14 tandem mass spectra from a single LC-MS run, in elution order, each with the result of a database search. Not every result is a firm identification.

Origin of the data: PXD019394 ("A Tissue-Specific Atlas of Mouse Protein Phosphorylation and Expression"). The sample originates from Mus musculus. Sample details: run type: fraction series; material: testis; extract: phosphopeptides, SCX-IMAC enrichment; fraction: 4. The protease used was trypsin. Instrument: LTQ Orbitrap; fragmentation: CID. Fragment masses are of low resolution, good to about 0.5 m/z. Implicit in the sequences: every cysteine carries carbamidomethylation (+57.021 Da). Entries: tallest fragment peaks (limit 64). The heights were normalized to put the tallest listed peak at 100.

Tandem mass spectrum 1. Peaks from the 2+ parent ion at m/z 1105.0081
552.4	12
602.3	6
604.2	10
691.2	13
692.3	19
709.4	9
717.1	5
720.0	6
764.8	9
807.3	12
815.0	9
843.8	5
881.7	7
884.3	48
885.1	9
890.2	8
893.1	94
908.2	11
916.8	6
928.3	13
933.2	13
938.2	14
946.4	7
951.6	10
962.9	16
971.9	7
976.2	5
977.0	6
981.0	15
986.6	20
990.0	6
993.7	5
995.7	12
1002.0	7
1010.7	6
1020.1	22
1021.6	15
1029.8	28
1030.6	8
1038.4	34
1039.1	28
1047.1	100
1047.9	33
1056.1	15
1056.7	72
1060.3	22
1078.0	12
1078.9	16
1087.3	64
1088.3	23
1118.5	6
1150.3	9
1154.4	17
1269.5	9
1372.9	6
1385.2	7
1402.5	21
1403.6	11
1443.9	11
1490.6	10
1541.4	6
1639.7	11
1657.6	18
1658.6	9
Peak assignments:
602.3,b(13)-98^2+
709.4,b(8)-98
807.3,b(8)
884.3,y(18)^2+
890.2,y(10)-18
908.2,y(10)
946.4,b(21)-98^2+
976.2,y(20)^2+
990.0,b(22)-98^2+
1039.1,b(22)^2+
1056.1,precursor-98^2+
1060.3,b(10)
1402.5,y(15)
1403.6,y(15) isotope
1639.7,b(17)-18
1657.6,b(17)
1658.6,b(17) isotope
Peptide call: AVSSPPTS[Phospho]PRPGSAATISSSASN
Reliability: 65%
Not ruled out: AVSS[Phospho]PPTSPRPGSAATISSSASN (25%); AVSSPPT[Phospho]SPRPGSAATISSSASN (5%)
The peaks do not settle the modification site.
Source protein: Signal recognition particle subunit SRP72 (Srp72, F8VQC1)

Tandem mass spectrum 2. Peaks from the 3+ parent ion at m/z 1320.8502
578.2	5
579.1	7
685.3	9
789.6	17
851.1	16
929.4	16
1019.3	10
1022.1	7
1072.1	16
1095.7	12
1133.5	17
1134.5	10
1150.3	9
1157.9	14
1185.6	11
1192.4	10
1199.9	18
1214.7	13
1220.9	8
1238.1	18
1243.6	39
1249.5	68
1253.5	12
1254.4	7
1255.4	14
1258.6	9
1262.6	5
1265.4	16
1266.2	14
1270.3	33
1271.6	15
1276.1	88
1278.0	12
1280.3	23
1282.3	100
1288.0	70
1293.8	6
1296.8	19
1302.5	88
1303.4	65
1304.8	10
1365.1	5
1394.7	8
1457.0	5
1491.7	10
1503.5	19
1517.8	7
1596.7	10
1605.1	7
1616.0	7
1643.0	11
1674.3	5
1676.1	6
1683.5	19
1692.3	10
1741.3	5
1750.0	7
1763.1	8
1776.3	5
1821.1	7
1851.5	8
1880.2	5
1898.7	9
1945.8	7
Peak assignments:
578.2,b(5)
685.3,y(6)
789.6,y(14)^2+
929.4,y(8)
1192.4,b(22)^2+ or b(23)-98^2+
1199.9,y(21)^2+
1214.7,b(12)
1220.9,y(34)-98^3+
1243.6,y(22)^2+
1262.6,y(11)-18
1280.3,y(11)
1288.0,precursor-98^3+
1293.8,y(23)^2+
1365.1,y(24)-18^2+
1605.1,y(29)^2+
1692.3,y(31)^2+
1750.0,y(32)^2+
1880.2,y(34)^2+
1898.7,b(35)-18^2+
Peptide call: DSFIDSSSSSSNCTSGS[Phospho]SKTNS[Phospho]PSIS[Phospho]PSMLSNAEHK
Reliability: 25%
Not ruled out: DSFIDSSSSSSNCTSGSS[Phospho]KTNS[Phospho]PSIS[Phospho]PSMLSNAEHK (25%); DSFIDSSSSSSNCTSGSSKT[Phospho]NS[Phospho]PSIS[Phospho]PSMLSNAEHK (10%); DSFIDSSSSSSNCTSGSSKTNS[Phospho]PSIS[Phospho]PS[Phospho]MLSNAEHK (5%); other (35%)
The peaks do not settle the modification site.

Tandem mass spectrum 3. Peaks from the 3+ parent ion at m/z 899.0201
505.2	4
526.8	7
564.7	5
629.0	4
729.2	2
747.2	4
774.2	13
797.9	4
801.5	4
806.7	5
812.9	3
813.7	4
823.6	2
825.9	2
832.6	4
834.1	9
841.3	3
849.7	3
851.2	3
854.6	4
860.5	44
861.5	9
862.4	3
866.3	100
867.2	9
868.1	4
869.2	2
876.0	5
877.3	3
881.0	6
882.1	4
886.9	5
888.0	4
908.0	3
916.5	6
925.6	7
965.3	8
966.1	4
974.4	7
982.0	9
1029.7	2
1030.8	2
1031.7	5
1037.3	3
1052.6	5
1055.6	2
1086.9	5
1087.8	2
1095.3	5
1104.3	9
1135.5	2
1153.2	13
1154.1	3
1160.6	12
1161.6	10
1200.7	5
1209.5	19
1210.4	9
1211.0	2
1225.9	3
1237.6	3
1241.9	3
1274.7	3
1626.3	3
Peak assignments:
505.2,b(4)
629.0,y(12)^2+
774.2,y(22)-98^3+
797.9,y(15)^2+
866.3,precursor-98^3+
925.6,y(18)-98^2+
974.4,y(18)^2+
982.0,y(19)-98^2+
1030.8,y(19)^2+
1104.3,y(21)-98^2+
1153.2,y(21)^2+
1274.7,b(23)^2+
Peptide call: LYLDELEGS[Phospho]GNS[Phospho]GASCKDSSGEMK at M+1
Reliability: 35%
Not ruled out: LYLDELEGS[Phospho]GNSGASCKDSS[Phospho]GEMK at M+1 (20%); LYLDELEGS[Phospho]GNSGASCKDS[Phospho]SGEMK at M+1 (20%); LYLDELEGS[Phospho]GNSGAS[Phospho]CKDSSGEMK at M+1 (5%); other (20%)
The peaks do not settle the modification site.

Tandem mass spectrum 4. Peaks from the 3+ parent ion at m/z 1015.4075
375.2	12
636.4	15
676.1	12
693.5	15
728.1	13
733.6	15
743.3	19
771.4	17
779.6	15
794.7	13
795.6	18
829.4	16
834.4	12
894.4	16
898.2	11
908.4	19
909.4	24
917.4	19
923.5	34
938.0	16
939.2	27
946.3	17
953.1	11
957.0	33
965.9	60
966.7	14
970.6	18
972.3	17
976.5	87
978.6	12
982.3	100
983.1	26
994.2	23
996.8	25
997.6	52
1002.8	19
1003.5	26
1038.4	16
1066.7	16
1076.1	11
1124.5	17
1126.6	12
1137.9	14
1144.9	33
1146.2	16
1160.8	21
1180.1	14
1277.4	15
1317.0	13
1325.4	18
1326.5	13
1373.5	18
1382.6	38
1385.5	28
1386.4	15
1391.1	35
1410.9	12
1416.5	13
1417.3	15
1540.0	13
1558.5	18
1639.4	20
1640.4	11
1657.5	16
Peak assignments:
375.2,y(3)
636.4,y(5)
743.3,y(13)^2+
829.4,b(14)^2+
909.4,y(8)
939.2,b(8)
953.1,b(16)^2+
972.3,y(25)^3+
982.3,precursor-98^3+
1003.5,b(17)^2+
1038.4,y(9)
1144.9,b(20)-18^2+
1160.8,y(20)^2+
1382.6,b(24)-18^2+
1391.1,b(24)^2+
1558.5,b(13)
1657.5,b(14)
Peptide call: ELAIT[Phospho]DSEHS[Phospho]DAEVSCTEN[Deamidated]GTFNLSR at M+1
Reliability: 50%
Not ruled out: ELAIT[Phospho]DS[Phospho]EHSDAEVSCTENGTFNLSR at M+2 (15%); ELAIT[Phospho]DSEHS[Phospho]DAEVSCTENGTFNLSR at M+2 (15%); ELAITDS[Phospho]EHS[Phospho]DAEVSCTENGTFNLSR at M+2 (5%); other (15%)

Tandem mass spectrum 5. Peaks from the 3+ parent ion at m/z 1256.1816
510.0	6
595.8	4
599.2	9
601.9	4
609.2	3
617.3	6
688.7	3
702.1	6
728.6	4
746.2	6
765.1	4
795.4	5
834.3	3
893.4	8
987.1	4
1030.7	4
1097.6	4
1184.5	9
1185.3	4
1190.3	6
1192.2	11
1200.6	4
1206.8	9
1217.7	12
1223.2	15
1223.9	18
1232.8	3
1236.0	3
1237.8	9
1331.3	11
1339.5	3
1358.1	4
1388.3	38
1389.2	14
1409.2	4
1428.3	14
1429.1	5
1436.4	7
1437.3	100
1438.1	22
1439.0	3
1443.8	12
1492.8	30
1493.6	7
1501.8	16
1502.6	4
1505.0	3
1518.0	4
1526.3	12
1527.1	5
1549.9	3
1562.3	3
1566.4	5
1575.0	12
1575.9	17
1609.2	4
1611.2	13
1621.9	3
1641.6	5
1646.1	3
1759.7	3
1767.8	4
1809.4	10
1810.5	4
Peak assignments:
595.8,y(11)^2+
599.2,b(6)-18
617.3,b(6)
746.2,b(7)-18
893.4,b(8)
987.1,y(18)^2+
1200.6,y(22)-98^2+
1223.2,precursor-98^3+
1331.3,y(23)^2+
1339.5,y(24)-98^2+
1388.3,y(25)-98^2+ or y(24)^2+
1428.3,y(25)-18^2+
1437.3,y(25)^2+
1492.8,y(26)-18^2+
1501.8,y(26)^2+
1526.3,y(27)-98^2+
1575.0,y(27)^2+
1646.1,y(29)^2+
Peptide call: ETDEAAFEPDYNES[Phospho]DS[Phospho]ESNVSVKEEEAVASISK at M+1
Reliability: 25%
Not ruled out: ETDEAAFEPDYNES[Phospho]DSES[Phospho]NVSVKEEEAVASISK at M+1 (20%); ETDEAAFEPDYNESDS[Phospho]ES[Phospho]NVSVKEEEAVASISK at M+1 (5%); ETDEAAFEPDYNES[Phospho]DSESNVSVKEEEAVAS[Phospho]ISK at M+1 (5%); other (45%)
The peaks do not settle the modification site.

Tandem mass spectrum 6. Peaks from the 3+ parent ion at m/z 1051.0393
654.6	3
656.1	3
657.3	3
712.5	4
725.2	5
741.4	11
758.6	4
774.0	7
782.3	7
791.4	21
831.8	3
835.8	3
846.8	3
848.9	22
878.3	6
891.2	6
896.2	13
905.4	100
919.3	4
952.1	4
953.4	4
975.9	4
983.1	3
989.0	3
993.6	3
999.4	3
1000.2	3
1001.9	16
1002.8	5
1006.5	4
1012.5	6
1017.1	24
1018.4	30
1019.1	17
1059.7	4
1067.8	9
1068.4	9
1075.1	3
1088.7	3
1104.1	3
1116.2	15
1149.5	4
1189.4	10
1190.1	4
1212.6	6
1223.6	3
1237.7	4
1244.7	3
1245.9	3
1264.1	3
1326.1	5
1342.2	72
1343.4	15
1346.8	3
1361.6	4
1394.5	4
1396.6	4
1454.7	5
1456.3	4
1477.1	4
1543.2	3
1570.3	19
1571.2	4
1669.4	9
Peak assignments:
741.4,b(13)^2+ or b(6)
774.0,y(6)
791.4,b(14)^2+
848.9,b(15)^2+
878.3,b(7)
896.2,b(16)-18^2+
905.4,b(16)^2+
1017.1,y(9)
1067.8,b(19)^2+
1116.2,y(10)
1189.4,b(22)^2+
1342.2,y(12)
1343.4,y(12) isotope
1394.5,y(25)^2+
1396.6,b(26)-98^2+
1570.3,y(14)
1571.2,y(14) isotope
1669.4,y(15)
Peptide call: FSEMMDHMGGDEDVDLPEVDGADDDS[Phospho]QD
Reliability: 90%
Elemental formula: C122H180N31O59PS3; Calculated mass: 3150.0937 Da; Intensity explained: 61%; Source protein: Prostaglandin E synthase 3 (Ptges3, Q9R0Q7)

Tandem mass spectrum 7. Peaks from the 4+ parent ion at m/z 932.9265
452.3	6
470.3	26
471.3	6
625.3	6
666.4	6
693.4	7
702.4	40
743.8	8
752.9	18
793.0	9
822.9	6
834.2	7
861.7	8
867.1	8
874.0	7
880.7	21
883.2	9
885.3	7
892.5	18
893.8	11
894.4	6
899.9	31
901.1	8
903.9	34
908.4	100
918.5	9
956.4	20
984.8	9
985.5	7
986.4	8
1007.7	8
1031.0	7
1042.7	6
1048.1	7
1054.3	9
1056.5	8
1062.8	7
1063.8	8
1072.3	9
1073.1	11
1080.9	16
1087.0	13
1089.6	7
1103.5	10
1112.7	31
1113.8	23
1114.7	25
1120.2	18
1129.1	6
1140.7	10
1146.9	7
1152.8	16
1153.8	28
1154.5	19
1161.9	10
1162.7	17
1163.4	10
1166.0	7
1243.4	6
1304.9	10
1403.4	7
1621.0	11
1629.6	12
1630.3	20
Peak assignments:
452.3,y(4)-18
470.3,y(4)
471.3,y(4) isotope
625.3,y(11)^2+
666.4,y(6)
702.4,y(13)^2+
752.9,y(14)^2+
822.9,b(17)^2+
880.7,b(18)^2+
899.9,y(25)-18^3+
908.4,precursor-98^4+
956.4,b(10)
984.8,y(18)^2+
1042.7,y(19)^2+
1063.8,b(22)-98^2+
1103.5,b(22)-18^2+ or y(10)-17
1112.7,b(22)^2+
1120.2,y(10)
1154.5,b(23)-17^2+ or b(23)-18^2+
1162.7,b(24)-98^2+
1163.4,b(23)^2+
1304.9,b(26)^2+
1403.4,y(13)
1629.6,b(32)^2+ or b(33)-98^2+
Peptide call: SQEVTAGGILGPGNHLLDS[Phospho]PSLTPGEDGDS[Phospho]PVPTPR at M+1
Reliability: 70%
Not ruled out: SQEVTAGGILGPGNHLLDSPS[Phospho]LTPGEDGDS[Phospho]PVPTPR at M+1 (5%); SQEVTAGGILGPGNHLLDSPSLT[Phospho]PGEDGDS[Phospho]PVPTPR at M+1 (5%); other (20%)
The peaks do not settle the modification site.
Source protein: Chromodomain-helicase-DNA-binding protein 8 (Chd8, Q09XV5)

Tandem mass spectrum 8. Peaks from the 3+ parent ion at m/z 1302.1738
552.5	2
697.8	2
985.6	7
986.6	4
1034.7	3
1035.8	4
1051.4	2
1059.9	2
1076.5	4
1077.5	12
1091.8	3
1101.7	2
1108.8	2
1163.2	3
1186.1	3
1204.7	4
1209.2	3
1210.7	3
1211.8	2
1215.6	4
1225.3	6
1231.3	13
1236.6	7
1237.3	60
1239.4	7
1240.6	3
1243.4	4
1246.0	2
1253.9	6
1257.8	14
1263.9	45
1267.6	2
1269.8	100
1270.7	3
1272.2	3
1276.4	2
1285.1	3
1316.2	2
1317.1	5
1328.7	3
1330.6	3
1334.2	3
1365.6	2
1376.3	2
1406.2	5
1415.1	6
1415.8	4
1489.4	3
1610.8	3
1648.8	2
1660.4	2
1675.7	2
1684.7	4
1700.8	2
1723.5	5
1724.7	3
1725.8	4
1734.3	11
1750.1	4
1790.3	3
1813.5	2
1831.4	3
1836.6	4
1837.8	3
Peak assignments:
985.6,b(17)-98^2+
1034.7,b(17)^2+
1076.5,y(9)
1163.2,b(11)-98
1239.4,y(10)
1240.6,y(10) isotope
1257.8,y(20)^2+
1269.8,precursor-98^3+
1489.4,y(12)
1684.7,b(29)-98^2+
1723.5,y(14)
1724.7,y(14) isotope
1836.6,y(15)
Peptide call: RMGS[Phospho]GDSSRSCETS[Phospho]S[Phospho]QDLSFSYYPAENLIEYK
Reliability: 15%
Not ruled out: RMGS[Phospho]GDSSRSCET[Phospho]S[Phospho]SQDLSFSYYPAENLIEYK (10%); RMGS[Phospho]GDSSRSCET[Phospho]SS[Phospho]QDLSFSYYPAENLIEYK (10%); RMGS[Phospho]GDS[Phospho]SRSCETS[Phospho]SQDLSFSYYPAENLIEYK (5%); other (60%)
The peaks do not settle the modification site.

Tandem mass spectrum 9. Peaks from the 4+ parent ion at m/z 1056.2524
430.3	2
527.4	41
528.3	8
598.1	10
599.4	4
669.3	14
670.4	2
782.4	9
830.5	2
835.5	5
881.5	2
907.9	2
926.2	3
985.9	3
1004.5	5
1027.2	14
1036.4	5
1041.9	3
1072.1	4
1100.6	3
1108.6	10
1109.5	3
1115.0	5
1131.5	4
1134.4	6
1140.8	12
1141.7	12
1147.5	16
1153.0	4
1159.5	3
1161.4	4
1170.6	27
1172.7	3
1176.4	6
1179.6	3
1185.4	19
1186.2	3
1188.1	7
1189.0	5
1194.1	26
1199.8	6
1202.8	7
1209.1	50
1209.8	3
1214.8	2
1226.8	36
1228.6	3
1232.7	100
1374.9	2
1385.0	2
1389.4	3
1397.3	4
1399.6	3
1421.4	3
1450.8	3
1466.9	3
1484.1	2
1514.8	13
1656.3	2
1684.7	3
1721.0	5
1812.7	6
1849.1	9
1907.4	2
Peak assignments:
430.3,y(4)
527.4,y(5)
528.3,y(5) isotope
598.1,y(6) or y(12)^2+
669.3,y(7)
670.4,y(7) isotope
782.4,y(8)
830.5,b(7)
881.5,y(9)
907.9,y(25)^3+
1027.2,b(19)^2+
1041.9,y(19)^2+
1108.6,b(30)-18^3+
1147.5,b(31)^3+
1185.4,b(32)^3+
1209.1,b(33)^3+
1226.8,b(34)-18^3+
1232.7,b(34)^3+
1397.3,y(27)-98^2+
1514.8,b(27)^2+
1684.7,b(16)-17
1721.0,b(31)^2+
1812.7,b(33)^2+
Peptide call: SS[Phospho]PPRPQPPPPLLGTVS[Phospho]SPSSS[Phospho]PTHLWPSEVIAAPPSAR
Reliability: 25%
Not ruled out: S[Phospho]SPPRPQPPPPLLGTVSS[Phospho]PSSS[Phospho]PTHLWPSEVIAAPPSAR (20%); S[Phospho]SPPRPQPPPPLLGTVS[Phospho]SPSSS[Phospho]PTHLWPSEVIAAPPSAR (5%); other (50%)
The peaks do not settle the modification site.

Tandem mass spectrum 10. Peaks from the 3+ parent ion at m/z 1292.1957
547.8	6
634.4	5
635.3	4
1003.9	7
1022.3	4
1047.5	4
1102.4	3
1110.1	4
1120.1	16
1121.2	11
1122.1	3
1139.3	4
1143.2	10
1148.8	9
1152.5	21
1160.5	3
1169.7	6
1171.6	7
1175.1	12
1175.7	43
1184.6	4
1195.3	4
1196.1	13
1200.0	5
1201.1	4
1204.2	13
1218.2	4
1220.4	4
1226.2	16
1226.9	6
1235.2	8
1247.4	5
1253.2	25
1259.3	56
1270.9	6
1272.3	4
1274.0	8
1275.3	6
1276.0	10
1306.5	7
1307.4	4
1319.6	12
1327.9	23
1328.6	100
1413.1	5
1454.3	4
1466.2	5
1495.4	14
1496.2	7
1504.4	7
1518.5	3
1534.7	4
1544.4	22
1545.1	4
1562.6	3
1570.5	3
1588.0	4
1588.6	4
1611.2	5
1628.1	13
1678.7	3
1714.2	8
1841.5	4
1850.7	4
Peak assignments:
634.4,y(5)
1148.8,y(32)^3+
1175.1,b(22)^2+
1204.2,y(33)^3+
1218.2,b(11)
1235.2,b(24)-98^2+
1253.2,y(34)^3+
1259.3,precursor-98^3+
1306.5,y(11)
1307.4,y(11) isotope
1319.6,y(24)-17^2+ or y(24)-18^2+
1328.6,y(24)^2+
1413.1,b(27)-98^2+
1495.4,y(28)-18^2+
1504.4,y(28)^2+
1562.6,b(29)^2+
1570.5,b(15)
1588.0,y(29)^2+
1611.2,b(30)-18^2+
Peptide call: DFS[Phospho]PGDS[Phospho]PPGTPPASPLSSAWHAFPEEDSDSPQFR at M+2
Reliability: 40%
Not ruled out: DFS[Phospho]PGDSPPGT[Phospho]PPASPLSSAWHAFPEEDSDSPQFR at M+2 (20%); DFS[Phospho]PGDSPPGTPPAS[Phospho]PLSSAWHAFPEEDSDSPQFR at M+2 (5%); DFSPGDS[Phospho]PPGT[Phospho]PPASPLSSAWHAFPEEDSDSPQFR at M+2 (5%); other (30%)
The peaks do not settle the modification site.

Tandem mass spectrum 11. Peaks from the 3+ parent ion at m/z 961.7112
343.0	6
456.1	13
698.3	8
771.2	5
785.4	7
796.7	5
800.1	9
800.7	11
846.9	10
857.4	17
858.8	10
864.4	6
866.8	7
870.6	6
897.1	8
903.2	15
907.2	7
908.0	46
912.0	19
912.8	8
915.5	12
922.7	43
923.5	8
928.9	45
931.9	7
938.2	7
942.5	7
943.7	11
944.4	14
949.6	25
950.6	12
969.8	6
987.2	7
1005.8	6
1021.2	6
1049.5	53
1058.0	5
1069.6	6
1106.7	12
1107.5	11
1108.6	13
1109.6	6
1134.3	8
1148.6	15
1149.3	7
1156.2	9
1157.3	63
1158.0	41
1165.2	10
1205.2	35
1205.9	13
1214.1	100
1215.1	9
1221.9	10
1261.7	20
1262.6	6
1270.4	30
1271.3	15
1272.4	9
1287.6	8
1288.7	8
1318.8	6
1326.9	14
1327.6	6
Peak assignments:
343.0,b(3)
456.1,b(4)
698.3,y(10)^2+
785.4,b(7)
800.7,y(12)^2+
857.4,y(13)^2+
858.8,y(14)-98^2+
908.0,y(14)^2+
915.5,y(15)-98^2+
928.9,precursor-98^3+
1021.2,y(16)^2+
1049.5,y(17)^2+
1058.0,y(18)-98^2+
1106.7,y(18)^2+
1108.6,y(19)-98^2+
1148.6,y(19)-18^2+
1157.3,y(19)^2+
1165.2,y(20)-98^2+
1205.2,y(20)-18^2+
1214.1,y(20)^2+
1270.4,y(21)^2+
1326.9,y(22)^2+
Peptide call: DNLLLTDGLLTNGFHS[Phospho]CES[Phospho]DDDDR at M+1
Reliability: 95%
Elemental formula: C111H174N32O52P2S; Calculated mass: 2881.1151 Da; Intensity explained: 54%; Source protein: NAD-dependent protein deacetylase sirtuin-1 (Sirt1, Q923E4)

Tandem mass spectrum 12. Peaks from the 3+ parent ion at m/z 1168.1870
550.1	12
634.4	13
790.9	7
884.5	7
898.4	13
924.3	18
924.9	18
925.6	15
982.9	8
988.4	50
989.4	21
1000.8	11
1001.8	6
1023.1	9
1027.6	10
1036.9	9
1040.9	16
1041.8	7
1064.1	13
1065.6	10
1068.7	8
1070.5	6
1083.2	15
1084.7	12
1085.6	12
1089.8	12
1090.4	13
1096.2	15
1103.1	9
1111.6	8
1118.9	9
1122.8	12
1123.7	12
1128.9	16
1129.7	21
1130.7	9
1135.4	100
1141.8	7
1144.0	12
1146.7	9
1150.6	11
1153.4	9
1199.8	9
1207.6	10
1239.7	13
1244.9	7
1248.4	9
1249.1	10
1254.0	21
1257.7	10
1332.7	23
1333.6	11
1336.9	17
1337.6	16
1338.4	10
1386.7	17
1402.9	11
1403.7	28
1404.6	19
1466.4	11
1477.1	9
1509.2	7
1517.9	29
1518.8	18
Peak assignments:
550.1,y(4)
634.4,b(6)-98
898.4,b(8)-98
924.9,y(17)^2+
988.4,y(8)
989.4,y(8) isotope
1083.2,y(20)^2+
1122.8,b(21)-98^2+
1135.4,precursor-98^3+
1239.7,b(11)-98
1254.0,y(23)^2+
1257.7,b(23)^2+
1332.7,y(12)
1333.6,y(12) isotope
1336.9,y(25)-98^2+ or y(24)^2+
1337.6,b(11)
1338.4,b(11) isotope
1386.7,y(13)-17
1403.7,y(13)
1404.6,y(13) isotope
1477.1,b(27)^2+
1517.9,y(27)^2+
Peptide call: LTPRPS[Phospho]PS[Phospho]PMIESTPM[Oxidation]SIAGDATPLLDEMDR at M+1
Reliability: 45%
Not ruled out: LT[Phospho]PRPSPS[Phospho]PMIESTPM[Oxidation]SIAGDATPLLDEMDR at M+1 (20%); LT[Phospho]PRPS[Phospho]PSPMIESTPM[Oxidation]SIAGDATPLLDEMDR at M+1 (5%); other (30%)
The peaks do not settle the modification site.

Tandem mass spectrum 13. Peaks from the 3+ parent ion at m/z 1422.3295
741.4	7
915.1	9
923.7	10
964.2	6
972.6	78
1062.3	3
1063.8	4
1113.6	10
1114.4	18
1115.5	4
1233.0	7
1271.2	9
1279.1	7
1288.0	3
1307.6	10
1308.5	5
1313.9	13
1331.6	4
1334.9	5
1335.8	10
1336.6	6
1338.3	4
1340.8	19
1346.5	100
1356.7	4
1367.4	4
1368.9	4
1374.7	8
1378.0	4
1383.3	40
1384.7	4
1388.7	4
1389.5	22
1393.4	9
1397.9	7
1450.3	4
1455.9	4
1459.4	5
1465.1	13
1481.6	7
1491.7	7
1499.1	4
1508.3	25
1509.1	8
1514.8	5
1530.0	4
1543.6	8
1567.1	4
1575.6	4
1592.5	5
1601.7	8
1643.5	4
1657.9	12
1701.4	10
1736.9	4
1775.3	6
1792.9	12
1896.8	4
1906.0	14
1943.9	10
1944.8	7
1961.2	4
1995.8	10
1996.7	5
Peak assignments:
741.4,y(14)^2+
923.7,y(18)-98^2+ or y(17)^2+
972.6,y(18)^2+
1113.6,y(20)^2+
1114.4,y(10)
1115.5,y(10) isotope
1271.2,y(35)^3+
1313.9,y(37)-98^3+ or y(36)^3+
1335.8,b(12)
1336.6,b(12) isotope
1346.5,y(37)^3+
1384.7,y(13)
1389.5,precursor-98^3+
1465.1,y(27)^2+
1481.6,y(14)
1499.1,y(28)-18^2+
1508.3,y(28)^2+
1657.9,y(30)^2+
1701.4,y(31)^2+
1736.9,y(32)^2+
1906.0,y(35)^2+
1943.9,y(18)
1944.8,y(18) isotope
Peptide call: LLPEPLQASLWSPSAVCGMTT[Phospho]PPTS[Phospho]PGNVPADLSHPYSK at M+2
Reliability: 30%
Not ruled out: LLPEPLQASLWSPSAVCGMT[Phospho]TPPTS[Phospho]PGNVPADLSHPYSK at M+2 (15%); LLPEPLQASLWSPS[Phospho]AVCGMTTPPTS[Phospho]PGNVPADLSHPYSK at M+2 (15%); LLPEPLQASLWS[Phospho]PSAVCGMTTPPTS[Phospho]PGNVPADLSHPYSK at M+2 (10%); other (30%)
The peaks do not settle the modification site.

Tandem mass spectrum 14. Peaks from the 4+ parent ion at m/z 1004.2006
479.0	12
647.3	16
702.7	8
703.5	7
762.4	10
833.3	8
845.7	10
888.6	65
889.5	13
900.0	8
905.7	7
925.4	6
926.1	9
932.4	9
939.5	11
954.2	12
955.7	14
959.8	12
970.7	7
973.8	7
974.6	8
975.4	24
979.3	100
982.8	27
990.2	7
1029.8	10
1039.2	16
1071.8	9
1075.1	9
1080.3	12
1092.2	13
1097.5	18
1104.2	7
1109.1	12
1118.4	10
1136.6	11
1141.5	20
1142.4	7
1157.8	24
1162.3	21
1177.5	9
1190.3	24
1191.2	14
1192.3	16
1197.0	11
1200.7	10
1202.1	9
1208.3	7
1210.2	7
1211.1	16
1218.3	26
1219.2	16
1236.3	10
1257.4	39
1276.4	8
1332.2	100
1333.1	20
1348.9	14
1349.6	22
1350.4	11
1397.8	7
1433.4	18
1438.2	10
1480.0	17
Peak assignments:
647.3,y(11)^2+
762.4,y(13)^2+ or y(21)-98^3+
888.6,y(24)^3+
932.4,y(25)^3+
939.5,y(8)
979.3,precursor-98^4+
990.2,y(18)-98^2+
1039.2,y(18)^2+
1080.3,y(29)^3+
1104.2,y(30)^3+
1118.4,y(20)^2+
1236.3,b(23)-18^2+
1257.4,y(34)^3+
1332.2,y(24)^2+
1348.9,y(25)-98^2+
1349.6,b(12)
1350.4,b(12) isotope
1397.8,y(25)^2+
1433.4,y(26)^2+
1438.2,b(26)^2+
Peptide call: DQAQFLADEEAMPALFSALS[Phospho]VSSTERTPPSSS[Phospho]EQPK at M+2
Reliability: 10%
Not ruled out: DQAQFLADEEAMPALFSALS[Phospho]VSSTERTPPSS[Phospho]SEQPK at M+2 (10%); DQAQFLADEEAMPALFSALS[Phospho]VSSTERT[Phospho]PPSSSEQPK at M+2 (10%); DQAQFLADEEAMPALFSALS[Phospho]VSSTERTPPS[Phospho]SSEQPK at M+2 (5%); other (65%)
The peaks do not settle the modification site.